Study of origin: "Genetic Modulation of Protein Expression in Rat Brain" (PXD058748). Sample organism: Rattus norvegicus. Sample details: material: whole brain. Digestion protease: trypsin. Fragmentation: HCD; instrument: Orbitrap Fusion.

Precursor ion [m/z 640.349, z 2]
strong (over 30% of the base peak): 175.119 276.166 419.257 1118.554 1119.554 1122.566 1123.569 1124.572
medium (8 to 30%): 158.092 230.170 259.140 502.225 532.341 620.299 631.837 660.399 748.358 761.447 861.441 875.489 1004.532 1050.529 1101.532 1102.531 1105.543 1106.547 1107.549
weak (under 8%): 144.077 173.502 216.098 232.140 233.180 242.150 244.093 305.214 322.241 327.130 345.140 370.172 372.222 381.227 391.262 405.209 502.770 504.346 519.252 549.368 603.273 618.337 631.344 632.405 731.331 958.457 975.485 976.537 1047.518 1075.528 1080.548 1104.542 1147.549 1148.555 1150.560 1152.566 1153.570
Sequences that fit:
1. [TMTpro]-NLQTNETR, very strong, 99%
PTMs: a TMTpro tag on the N-terminus
Elemental formula: C46[13C]7H91N15[15N]2O19
Cleavages seen: 7 of 7
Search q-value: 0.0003
Taxon: Rattus norvegicus
Residues the ladder does not order: none
What each peak is: 158.09 (y(1)-NH3); 175.12 (y(1)); 216.10 (internal-TN); 242.15 (internal-LQ); 244.09 (internal-NE); 259.14 (y(2)-NH3); 276.17 (y(2)); 305.21 (intact tag); 327.13 (internal-TNE-H2O); 345.14 (internal-TNE); 391.26 (a(1)); 405.21 (y(3)); 419.26 (b(1)); 502.23 (y(4)-NH3); 504.35 (a(2)); 519.25 (y(4)); 532.34 (b(2)); 603.27 (y(5)-NH3); 620.30 (y(5)); 631.34 (p-H2O++); 631.84 (p-NH3++); 632.41 (a(3)); 660.40 (b(3)); 731.33 (y(6)-NH3); 748.36 (y(6)); 761.45 (b(4)); 861.44 (y(7)); 875.49 (b(5)); 976.54 (a(6)); 1004.53 (b(6))